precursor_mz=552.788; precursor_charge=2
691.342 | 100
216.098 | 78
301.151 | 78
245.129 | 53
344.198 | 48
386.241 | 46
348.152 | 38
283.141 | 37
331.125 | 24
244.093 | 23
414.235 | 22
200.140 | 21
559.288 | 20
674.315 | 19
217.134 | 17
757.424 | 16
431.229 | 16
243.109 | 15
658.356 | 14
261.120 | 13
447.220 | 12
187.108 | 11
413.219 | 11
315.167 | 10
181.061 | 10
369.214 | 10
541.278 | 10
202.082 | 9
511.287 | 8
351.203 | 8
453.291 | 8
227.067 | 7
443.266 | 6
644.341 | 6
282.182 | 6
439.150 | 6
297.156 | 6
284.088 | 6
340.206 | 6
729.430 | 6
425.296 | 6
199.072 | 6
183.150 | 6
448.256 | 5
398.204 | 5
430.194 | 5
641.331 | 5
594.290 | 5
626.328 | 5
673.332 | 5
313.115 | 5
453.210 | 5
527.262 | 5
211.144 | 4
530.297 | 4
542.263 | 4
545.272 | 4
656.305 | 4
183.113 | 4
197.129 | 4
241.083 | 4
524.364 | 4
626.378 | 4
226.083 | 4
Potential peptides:
1) VSNIPFVSQN (secure)
Modifications: none
Monoisotopic mass: 1103.5611 Da
Explained intensity: 79%
Bonds covered: 7 of 9
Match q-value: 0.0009
Source protein: Nucleoporin NUP159 (NUP159, P40477)
Protein positions: 1199-1208
Termini: one end was not made by the enzyme
Order taken from the database: V1-S2, Q9-N10
Peak annotations:
183.150 int IP-CO
187.108 b2+
202.082 int SN
211.144 int IP
216.098 int SQ
217.134 int PF-CO
243.109 y2-H2O+
244.093 y2-NH3+
245.129 int PF
261.120 y2+
283.141 b3-H2O+
297.156 int SNI-H2O
301.151 b3+
315.167 int SNI
331.125 y3-NH3+
344.198 int PFV
348.152 y3+
386.241 a4+
414.235 b4+
430.194 y4-NH3+
431.229 int PFVS
447.220 y4+
511.287 b5+
559.288 int PFVSQ
594.290 y5+
641.331 b6-NH3+
658.356 b6+
673.332 y6-H2O+
674.315 y6-NH3+
691.342 y6+
729.430 a7+
757.424 b7+

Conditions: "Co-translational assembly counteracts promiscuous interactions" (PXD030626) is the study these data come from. The analysed material came from Saccharomyces cerevisiae. Conditions of this sample: material: affinity pull-down eluate. Digestion of the proteins employed trypsin. Instrument of acquisition: Orbitrap Fusion Lumos. Note that fragments of known charge are reported as if singly charged.